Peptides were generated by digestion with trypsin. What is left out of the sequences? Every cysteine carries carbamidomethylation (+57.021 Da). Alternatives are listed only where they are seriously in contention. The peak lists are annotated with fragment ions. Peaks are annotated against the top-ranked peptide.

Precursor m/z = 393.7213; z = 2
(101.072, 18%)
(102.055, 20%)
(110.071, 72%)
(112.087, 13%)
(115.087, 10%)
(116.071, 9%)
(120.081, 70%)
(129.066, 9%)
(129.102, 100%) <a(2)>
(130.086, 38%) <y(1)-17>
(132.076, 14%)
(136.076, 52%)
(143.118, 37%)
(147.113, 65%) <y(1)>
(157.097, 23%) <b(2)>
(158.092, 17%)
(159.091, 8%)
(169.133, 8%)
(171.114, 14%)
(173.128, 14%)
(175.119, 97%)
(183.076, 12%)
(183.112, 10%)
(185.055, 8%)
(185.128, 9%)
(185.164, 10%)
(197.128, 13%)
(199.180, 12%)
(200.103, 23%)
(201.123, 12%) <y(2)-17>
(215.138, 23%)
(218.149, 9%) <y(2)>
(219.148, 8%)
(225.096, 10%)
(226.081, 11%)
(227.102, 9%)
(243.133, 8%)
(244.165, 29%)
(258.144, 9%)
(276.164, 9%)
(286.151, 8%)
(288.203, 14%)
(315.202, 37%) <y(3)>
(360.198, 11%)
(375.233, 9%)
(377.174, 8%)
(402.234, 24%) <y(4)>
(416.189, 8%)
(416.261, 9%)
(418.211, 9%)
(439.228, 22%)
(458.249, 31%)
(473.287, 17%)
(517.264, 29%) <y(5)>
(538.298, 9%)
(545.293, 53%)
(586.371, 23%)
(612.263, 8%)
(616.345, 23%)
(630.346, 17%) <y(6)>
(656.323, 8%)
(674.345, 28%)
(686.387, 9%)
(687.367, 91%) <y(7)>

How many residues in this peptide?
Its length is 8 residues.

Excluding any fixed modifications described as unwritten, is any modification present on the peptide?
Negative.

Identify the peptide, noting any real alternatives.
1) VGLDSPAK: 99%

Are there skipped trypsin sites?
Missed cleavages: none.

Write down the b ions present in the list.
b2.

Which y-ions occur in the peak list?
y1, y2, y3, y4, y5, y6 and y7.

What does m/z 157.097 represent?
m/z 157.097 represents b(2), namely the first 2 residues (VG), charge 1+.